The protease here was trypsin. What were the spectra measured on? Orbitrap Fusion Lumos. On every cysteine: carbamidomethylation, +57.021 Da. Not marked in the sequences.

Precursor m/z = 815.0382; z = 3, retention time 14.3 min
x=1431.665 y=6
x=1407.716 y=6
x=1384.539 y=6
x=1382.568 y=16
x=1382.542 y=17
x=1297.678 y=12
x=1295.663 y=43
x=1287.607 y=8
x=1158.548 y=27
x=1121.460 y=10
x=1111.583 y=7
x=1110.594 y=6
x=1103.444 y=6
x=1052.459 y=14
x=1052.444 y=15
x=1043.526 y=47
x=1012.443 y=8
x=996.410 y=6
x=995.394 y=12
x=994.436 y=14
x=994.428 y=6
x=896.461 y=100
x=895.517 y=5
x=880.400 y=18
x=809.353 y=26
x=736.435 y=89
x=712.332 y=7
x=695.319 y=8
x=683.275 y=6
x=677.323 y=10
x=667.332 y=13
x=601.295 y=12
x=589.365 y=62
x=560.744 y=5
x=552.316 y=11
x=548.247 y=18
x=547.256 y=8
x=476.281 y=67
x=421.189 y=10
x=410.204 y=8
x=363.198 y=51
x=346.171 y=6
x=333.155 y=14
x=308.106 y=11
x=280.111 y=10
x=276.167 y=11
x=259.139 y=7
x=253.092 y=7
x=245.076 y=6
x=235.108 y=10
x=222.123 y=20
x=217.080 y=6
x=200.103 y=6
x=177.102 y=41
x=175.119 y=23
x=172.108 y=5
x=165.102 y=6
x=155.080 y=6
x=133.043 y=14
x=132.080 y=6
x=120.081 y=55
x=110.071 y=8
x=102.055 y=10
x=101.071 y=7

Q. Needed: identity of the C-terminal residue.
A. Arginine (R)

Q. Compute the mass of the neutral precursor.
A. By the relation M = (m/z − 1.00728) × 3, M is 2442.093 Da.

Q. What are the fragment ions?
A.
175.12  y1 +R
276.17  y2 +T
363.20  y3 +S
476.28  y4 +L
589.37  y5 +L
736.44  y6 +F
896.46  y7 +C
1043.53  y8 +F
1158.55  y9 +D
1287.61  y10 +E
1431.67  y12 +GS
809.35  y14++ +AD
200.10  b2 +QA
712.33  b6
1012.44  b9 +NAD
259.14  y2-NH3
346.17  y3-NH3
410.20  b4-H2O
547.26  b5-H2O
548.25  b5-NH3
695.32  b6-NH3
880.40  b8-NH3
994.44  b9-H2O
1052.44  b10-NH3
1382.57  b13-H2O
101.07  a1
172.11  a2
217.08  internal SE
245.08  internal ED
253.09  internal DH
280.11  internal FC-CO
308.11  internal FC
333.16  internal FNA
421.19  internal CFL
102.06  imm. E
110.07  imm. H
120.08  imm. F
133.04  imm. C(cam)

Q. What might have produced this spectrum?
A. QALDHFNADGSEDFCFLLSTR
Confidence: 99%
Also possible: none in contention

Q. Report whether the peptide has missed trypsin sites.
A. No missed sites.

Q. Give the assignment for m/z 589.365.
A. The ion y5 accounts for m/z 589.365: the last 5 residues (LLSTR), charge 1+.

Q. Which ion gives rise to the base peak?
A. It is y7 at m/z 896.461: the last 7 residues (CFLLSTR), charge 1+.